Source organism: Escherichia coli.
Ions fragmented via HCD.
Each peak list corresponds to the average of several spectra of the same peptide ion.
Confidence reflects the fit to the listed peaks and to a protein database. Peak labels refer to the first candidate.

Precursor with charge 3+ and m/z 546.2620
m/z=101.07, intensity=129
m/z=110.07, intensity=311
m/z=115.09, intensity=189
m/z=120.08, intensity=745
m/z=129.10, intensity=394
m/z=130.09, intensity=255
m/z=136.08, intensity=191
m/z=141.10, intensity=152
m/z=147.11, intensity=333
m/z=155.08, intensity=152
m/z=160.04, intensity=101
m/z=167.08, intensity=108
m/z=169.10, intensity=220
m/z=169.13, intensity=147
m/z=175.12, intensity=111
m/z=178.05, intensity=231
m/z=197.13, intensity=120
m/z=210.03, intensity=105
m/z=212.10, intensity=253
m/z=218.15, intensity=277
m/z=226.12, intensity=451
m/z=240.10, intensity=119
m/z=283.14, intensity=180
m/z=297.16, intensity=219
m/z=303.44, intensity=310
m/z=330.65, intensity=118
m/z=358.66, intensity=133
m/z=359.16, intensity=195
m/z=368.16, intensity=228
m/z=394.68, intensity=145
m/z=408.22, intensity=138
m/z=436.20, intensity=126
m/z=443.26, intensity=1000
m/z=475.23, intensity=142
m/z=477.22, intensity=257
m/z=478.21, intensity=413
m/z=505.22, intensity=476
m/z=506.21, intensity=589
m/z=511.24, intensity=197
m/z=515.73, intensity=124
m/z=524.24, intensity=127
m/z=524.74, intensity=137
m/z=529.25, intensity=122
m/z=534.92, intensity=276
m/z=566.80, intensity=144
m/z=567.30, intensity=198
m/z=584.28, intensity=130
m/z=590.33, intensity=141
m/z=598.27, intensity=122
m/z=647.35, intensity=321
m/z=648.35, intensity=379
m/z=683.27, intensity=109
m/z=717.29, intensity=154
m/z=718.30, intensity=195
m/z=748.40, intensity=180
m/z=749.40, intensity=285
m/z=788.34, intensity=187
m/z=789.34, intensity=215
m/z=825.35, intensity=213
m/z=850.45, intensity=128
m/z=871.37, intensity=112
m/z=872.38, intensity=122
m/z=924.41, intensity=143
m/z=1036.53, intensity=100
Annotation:
| m/z | ion |
|---|---|
| 147.11 | y1 +K |
| 218.15 | y2 +A |
| 443.26 | y4 +PQ |
| 590.33 | y5 +F |
| 647.35 | y6 +G |
| 748.40 | y7 +T |
| 506.21 | b4 |
| 330.65 | b6^2+ +PG |
| 717.29 | b7 +G |
| 359.16 | b7^2+ |
| 788.34 | b8 +A |
| 394.68 | b8^2+ |
| 524.24 | b11^2+ +TTG |
| 129.10 | y1-H2O |
| 130.09 | y1-NH3 |
| 871.37 | b9-H2O |
| 872.38 | b9-NH3 |
| 436.20 | b9-H2O^2+ |
| 478.21 | a4 |
| 212.10 | internal PGG |
| 283.14 | internal PGGA |
| 297.16 | internal PQA |
| 101.07 | imm(Q) |
| 110.07 | imm(H) |
| 120.08 | imm(F) |
| 524.74 | b11^2+ M+1 |
Best hit: Q[-17.0265]EQHPGGATTGFPQAK
Confidence in the match: secure, 99%
PTMs: cyclisation to pyroglutamate on Q1
Matched intensity: 50%
Order not fixed by the main ion series: Q1-H4, P5-G6, P13-Q14